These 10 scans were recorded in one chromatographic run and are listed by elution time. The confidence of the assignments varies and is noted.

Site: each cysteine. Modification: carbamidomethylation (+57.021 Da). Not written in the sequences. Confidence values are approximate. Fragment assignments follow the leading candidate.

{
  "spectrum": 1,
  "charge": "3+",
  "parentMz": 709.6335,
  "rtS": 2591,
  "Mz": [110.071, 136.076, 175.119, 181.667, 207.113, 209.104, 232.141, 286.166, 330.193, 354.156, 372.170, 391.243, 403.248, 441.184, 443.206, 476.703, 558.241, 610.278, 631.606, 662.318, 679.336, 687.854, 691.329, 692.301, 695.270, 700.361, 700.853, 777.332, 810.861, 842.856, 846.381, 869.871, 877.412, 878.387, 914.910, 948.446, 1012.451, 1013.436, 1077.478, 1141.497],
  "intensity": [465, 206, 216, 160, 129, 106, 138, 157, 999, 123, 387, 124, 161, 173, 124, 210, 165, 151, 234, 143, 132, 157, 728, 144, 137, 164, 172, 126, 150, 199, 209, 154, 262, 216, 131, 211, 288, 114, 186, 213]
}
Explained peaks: 175.12 y1 +R; 1012.45 y9; 1141.50 y10 +E; 777.33 y14++; 842.86 y15++ +M; 878.39 y16++ +A; 631.61 y17+++ +H; 372.17 b3 +AYH; 443.21 b4 +A; 558.24 b10++; 662.32 y6-CH4SO; 877.41 y8-CH4SO; 948.45 y9-CH4SO; 810.86 y15-CH4SO++; 846.38 y16-CH4SO++; 869.87 y16-NH3++; 354.16 b3-H2O; 692.30 b13-H2O++; 207.11 a2; 110.07 Imm-H; 136.08 Imm-Y
Putative IDs:
1. AYHAMSSTHEANTM(ox)AMMAR: tentative, 40%
2. AYHAMSSTHEANTMAM(ox)MAR: speculative, 30%
3. AYHAMSSTHEANTMAMM(ox)AR: speculative, 15%
These differ only in where the modification sits.
Source protein: ESAT-6-like protein EsxH (esxH, P9WNK3) | Protein positions: 68-86 | Measured neutral mass: 2125.879 Da

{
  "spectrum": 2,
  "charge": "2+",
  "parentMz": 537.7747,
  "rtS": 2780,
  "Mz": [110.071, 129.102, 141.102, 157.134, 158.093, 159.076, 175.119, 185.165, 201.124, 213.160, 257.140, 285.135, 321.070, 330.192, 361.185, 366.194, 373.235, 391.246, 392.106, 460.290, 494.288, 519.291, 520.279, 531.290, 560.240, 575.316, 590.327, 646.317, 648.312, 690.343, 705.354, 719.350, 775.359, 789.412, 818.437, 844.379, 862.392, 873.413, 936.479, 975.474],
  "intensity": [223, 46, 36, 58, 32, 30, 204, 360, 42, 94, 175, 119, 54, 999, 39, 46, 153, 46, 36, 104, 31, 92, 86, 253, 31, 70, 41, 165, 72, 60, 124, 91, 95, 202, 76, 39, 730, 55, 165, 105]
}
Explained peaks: 175.12 y1 +R; 361.19 y3 +AD; 531.29 y5 +GL; 646.32 y6 +D; 775.36 y7 +E; 862.39 y8 +S; 975.47 y9 +L; 213.16 b2 +VL; 158.09 y1-NH3; 257.14 y5-H2O++; 844.38 y8-H2O; 185.17 a2; 201.12 int. LS
Putative IDs:
1. VLSEDGLADR: firm, 99%
Mods: none | Monoisotopic mass: 1073.5353 Da | Source protein: Uncharacterized protein (Rv0756c, P71813) | Protein positions: 141-150 | Measured neutral mass: 1073.535 Da

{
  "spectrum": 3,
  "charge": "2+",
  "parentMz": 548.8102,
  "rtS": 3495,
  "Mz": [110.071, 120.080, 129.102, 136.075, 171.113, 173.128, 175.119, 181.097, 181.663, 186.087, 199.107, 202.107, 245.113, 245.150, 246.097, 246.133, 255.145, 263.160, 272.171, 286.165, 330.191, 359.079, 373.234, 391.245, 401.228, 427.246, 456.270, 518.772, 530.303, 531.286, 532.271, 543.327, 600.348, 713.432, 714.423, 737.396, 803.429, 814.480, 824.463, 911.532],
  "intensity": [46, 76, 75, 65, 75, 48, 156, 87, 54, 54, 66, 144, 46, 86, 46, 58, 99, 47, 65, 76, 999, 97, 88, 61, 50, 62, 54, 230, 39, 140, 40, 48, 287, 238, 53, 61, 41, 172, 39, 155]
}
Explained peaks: 175.12 y1 +R; 272.17 y2 +P; 543.33 y5 +GTL; 600.35 y6 +G; 713.43 y7 +L; 814.48 y8 +T; 911.53 y9 +P; 456.27 y9++; 186.09 b2 +AN; 263.16 y5-H2O++; 255.15 a3
Putative IDs:
1. ANPTLGGTLPR: firm, 99%
Mods: none | Monoisotopic mass: 1095.6037 Da | Source protein: site-specific DNA-methyltransferase (adenine-specific) (hsdM, O33298) | Protein positions: 135-145 | Measured neutral mass: 1095.606 Da

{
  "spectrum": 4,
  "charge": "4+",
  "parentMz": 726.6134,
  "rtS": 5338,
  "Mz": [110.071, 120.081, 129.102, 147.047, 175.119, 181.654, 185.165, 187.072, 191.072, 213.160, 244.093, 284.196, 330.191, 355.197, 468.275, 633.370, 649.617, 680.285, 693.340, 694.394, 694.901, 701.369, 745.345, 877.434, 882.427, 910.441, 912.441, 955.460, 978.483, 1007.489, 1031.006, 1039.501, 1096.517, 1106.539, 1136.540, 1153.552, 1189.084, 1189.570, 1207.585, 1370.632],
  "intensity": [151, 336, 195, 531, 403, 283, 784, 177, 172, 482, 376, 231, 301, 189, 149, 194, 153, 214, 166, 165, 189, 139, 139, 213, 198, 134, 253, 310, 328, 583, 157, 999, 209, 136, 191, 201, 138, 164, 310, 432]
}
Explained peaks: 175.12 y1 +R; 633.37 y6; 877.43 y8 +DE; 978.48 y9 +T; 1106.54 y10 +Q; 955.46 y17++; 1039.50 y19++ +PA; 693.34 y19+++; 1096.52 y20++ +N; 1153.55 y21++ +N; 1189.08 y22++ +A; 213.16 b2 +IV; 284.20 b3 +A; 910.44 b27+++; 1031.01 y19-NH3++; 694.39 b8-H2O; 185.17 a2; 110.07 Imm-H; 120.08 Imm-F
Putative IDs:
1. IVAAATANNPAFGAHYDLQTDETGATKR: good, 90%
Mods: none | Monoisotopic mass: 2902.4209 Da | Source protein: Conserved protein (Rv3755c, O86358) | Protein positions: 45-72 | Measured neutral mass: 2902.424 Da
Apparently also in the isolation window: DAGLPSVAVYAEPDAESPHVR [z=3] - 187.07 b2; 244.09 b3; 1007.49 y9; 1136.54 y10; 1370.63 y12

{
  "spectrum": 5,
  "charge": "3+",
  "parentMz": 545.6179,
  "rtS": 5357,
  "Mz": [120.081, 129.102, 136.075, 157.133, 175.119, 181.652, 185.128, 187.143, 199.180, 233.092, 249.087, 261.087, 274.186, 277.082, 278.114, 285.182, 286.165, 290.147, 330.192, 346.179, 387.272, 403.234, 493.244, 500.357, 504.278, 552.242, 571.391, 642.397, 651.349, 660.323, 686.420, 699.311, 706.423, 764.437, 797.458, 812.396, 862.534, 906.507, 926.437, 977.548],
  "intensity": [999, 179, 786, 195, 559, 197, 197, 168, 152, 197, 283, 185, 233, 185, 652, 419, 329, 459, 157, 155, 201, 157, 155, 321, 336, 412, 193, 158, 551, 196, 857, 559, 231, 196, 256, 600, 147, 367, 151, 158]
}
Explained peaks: 403.23 y4; 504.28 y5 +T; 651.35 y6 +F; 764.44 y7 +I; 129.10 y1-H2O; 120.08 Imm-F
Putative IDs:
1. SDLLEANGAIFTAQGK: good, 90%
Mods: none | Monoisotopic mass: 1633.8312 Da | Source protein: Malate dehydrogenase (mdh, P9WK13) | Protein positions: 100-115 | Measured neutral mass: 1633.832 Da
Apparently also in the isolation window: YNLFFDDR [z=2] - 175.12 y1; 278.11 b2; 290.15 y2; 552.24 y4; 699.31 y5; 812.40 y6; 926.44 y7

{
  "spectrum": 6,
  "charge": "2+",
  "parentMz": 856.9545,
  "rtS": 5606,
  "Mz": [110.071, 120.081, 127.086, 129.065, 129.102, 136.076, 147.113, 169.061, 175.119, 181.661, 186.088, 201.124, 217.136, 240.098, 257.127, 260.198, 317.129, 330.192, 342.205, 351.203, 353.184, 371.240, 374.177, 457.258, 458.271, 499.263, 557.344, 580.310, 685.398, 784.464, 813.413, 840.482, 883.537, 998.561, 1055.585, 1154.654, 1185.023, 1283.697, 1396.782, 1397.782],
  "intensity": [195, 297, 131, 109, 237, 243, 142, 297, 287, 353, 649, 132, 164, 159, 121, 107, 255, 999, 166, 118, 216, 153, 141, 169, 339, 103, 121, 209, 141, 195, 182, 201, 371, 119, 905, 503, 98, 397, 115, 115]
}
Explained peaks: 175.12 y1 +R; 371.24 y3 +PV; 458.27 y4 +S; 557.34 y5 +V; 685.40 y6 +Q; 784.46 y7 +V; 883.54 y8 +V; 998.56 y9 +D; 1055.59 y10 +G; 1154.65 y11 +V; 1283.70 y12 +E; 1396.78 y13 +L; 186.09 b2 +GQ; 317.13 b3 +M; 169.06 b2-NH3; 342.21 int. LEV; 374.18 int. MLE; 1397.78 y13 isotope
Putative IDs:
1. GQMLEVGDVVQVSPVR: firm, 99%
Mods: none | Monoisotopic mass: 1711.8927 Da | Source protein: NLP/P60 family protein (MT1617, Q7D8A9) | Protein positions: 159-174 | Measured neutral mass: 1711.894 Da

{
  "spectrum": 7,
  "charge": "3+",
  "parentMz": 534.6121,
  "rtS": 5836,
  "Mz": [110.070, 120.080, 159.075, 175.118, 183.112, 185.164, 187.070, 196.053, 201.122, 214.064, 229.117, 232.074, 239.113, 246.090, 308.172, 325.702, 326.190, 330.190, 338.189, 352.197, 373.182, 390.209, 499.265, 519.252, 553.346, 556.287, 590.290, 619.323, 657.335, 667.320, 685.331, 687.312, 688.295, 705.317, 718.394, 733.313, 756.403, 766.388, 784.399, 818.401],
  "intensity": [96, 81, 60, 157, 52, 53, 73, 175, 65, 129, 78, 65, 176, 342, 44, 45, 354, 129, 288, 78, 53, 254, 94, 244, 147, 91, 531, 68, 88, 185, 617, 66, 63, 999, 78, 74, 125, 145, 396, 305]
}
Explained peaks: 175.12 y1 +R; 733.31 y7
Putative IDs:
1. LIVMIGEIGGDAEER: tentative, 60%
2. something unlisted: tentative, 40%
Measured neutral mass: 1600.814 Da
Apparently also in the isolation window: HTIFGEVIDAESQR [z=3] - 239.11 b2; 352.20 b3; 390.21 y3; 499.27 b4; 519.25 y4; 556.29 b5; 590.29 y5; 685.33 b6; 705.32 y6; 784.40 b7; 818.40 y7

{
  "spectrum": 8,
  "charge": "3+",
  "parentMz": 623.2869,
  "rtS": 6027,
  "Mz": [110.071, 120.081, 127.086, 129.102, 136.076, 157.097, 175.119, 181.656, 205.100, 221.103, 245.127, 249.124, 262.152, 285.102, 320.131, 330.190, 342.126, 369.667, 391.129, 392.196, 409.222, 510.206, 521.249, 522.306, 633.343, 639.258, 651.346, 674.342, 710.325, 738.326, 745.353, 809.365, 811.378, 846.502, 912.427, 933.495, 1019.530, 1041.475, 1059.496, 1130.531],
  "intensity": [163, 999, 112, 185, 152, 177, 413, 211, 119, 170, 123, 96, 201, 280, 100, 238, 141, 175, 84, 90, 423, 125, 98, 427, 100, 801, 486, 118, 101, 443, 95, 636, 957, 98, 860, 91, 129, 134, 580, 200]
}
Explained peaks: 175.12 y1 +R; 262.15 y2 +S; 409.22 y3 +F; 522.31 y4 +L; 651.35 y5 +E; 811.38 y6 +C; 912.43 y7 +T; 1059.50 y8 +F; 1130.53 y9 +A; 285.10 b2 +M(ox)H; 342.13 b3 +G; 639.26 b6 +PAE; 320.13 b6++; 738.33 b7 +V; 369.67 b7++; 809.37 b8 +A; 245.13 y2-NH3; 392.20 y3-NH3; 633.34 y5-H2O; 1041.48 y8-H2O; 521.25 y8-H2O++; 221.10 b2-CH4SO; 249.12 int. FT; 391.13 int. TCE; 110.07 Imm-H; 120.08 Imm-F
Putative IDs:
1. M(ox)HGPAEVAFTCELFSR: firm, 99%
Mods: oxidation on M1 | Monoisotopic mass: 1866.8393 Da | Source protein: Malate synthase G (glcB, P9WK17) | Protein positions: 400-415 | Measured neutral mass: 1866.839 Da

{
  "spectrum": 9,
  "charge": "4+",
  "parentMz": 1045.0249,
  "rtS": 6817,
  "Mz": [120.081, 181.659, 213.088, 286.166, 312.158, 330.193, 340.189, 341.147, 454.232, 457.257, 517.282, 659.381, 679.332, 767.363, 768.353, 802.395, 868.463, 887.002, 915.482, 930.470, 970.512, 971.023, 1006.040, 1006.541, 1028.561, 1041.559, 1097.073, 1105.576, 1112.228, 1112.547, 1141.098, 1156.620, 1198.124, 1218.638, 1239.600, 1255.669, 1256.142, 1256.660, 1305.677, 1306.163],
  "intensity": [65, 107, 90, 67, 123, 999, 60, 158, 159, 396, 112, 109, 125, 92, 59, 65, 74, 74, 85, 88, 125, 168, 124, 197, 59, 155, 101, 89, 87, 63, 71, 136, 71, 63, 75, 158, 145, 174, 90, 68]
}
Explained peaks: 802.40 y6; 915.48 y7 +L; 1028.56 y8 +L; 1156.62 y9 +Q; 1255.67 y10 +V; 868.46 y14++; 970.51 y16++ +GF; 1006.04 y17++ +A; 1041.56 y18++ +A; 1105.58 y19++ +Q; 1141.10 y20++ +A; 1198.12 y21++ +N; 930.47 b9; 1097.07 y19-NH3++; 312.16 b3-H2O; 340.19 int. ELP; 341.15 int. PGGE; 454.23 int. PGGEL; 120.08 Imm-F; 1006.54 y17++ isotope
Putative IDs:
1. ESIFPGGELPSEPDIVDNAQAAGFTIEHVQLLQQHYAR: good, 90%
Mods: none | Monoisotopic mass: 4176.0552 Da | Source protein: Mycolic acid methyltransferase MmaA1 (mmaA1, P9WPB1) | Protein positions: 196-233 | Measured neutral mass: 4176.070 Da

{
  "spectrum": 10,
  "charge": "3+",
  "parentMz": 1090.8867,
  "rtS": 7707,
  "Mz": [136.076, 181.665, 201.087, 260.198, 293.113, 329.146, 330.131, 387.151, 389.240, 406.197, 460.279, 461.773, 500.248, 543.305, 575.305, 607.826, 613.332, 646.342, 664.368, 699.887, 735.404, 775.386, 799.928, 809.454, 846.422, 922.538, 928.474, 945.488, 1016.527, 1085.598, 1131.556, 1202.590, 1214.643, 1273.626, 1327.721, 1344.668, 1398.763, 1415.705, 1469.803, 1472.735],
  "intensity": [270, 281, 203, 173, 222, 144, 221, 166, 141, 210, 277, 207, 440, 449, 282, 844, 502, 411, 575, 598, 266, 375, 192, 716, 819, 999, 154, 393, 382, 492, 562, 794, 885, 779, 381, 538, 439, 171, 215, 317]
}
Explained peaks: 260.20 y2 +LK; 389.24 y3 +E; 460.28 y4 +A; 575.31 y5 +D; 646.34 y6 +A; 775.39 y7 +E; 846.42 y8 +A; 945.49 y9 +V; 1016.53 y10 +A; 1131.56 y11 +D; 1202.59 y12 +A; 1273.63 y13 +A; 1344.67 y14 +A; 1415.71 y15 +A; 1472.74 y16 +G; 500.25 b4; 613.33 b5 +L; 809.45 b7 +PV; 922.54 b8 +L; 461.77 b8++; 1085.60 b9 +Y; 543.31 b9++; 1214.64 b10 +E; 607.83 b10++; 1327.72 b11 +L; 664.37 b11++; 1398.76 b12 +A; 699.89 b12++; 1469.80 b13 +A; 735.40 b13++; 799.93 b14++ +E; 928.47 b17++ +EAG; 201.09 int. AE; 293.11 int. YE; 329.15 int. EAGA; 330.13 int. AEE; 387.15 int. EEAG; 406.20 int. LYE; 136.08 Imm-Y
Putative IDs:
1. RLDDLPVLYELAAEEAGAAAADAVAEADAELK: firm, 99%
Mods: none | Monoisotopic mass: 3269.6303 Da | Source protein: Peptide chain release factor 2 (prfB, P9WHG1) | Protein positions: 74-105 | Measured neutral mass: 3269.638 Da

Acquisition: Sample origin: Mycobacterium tuberculosis H37Rv. Enzyme: trypsin. The data come from Orbitrap Eclipse.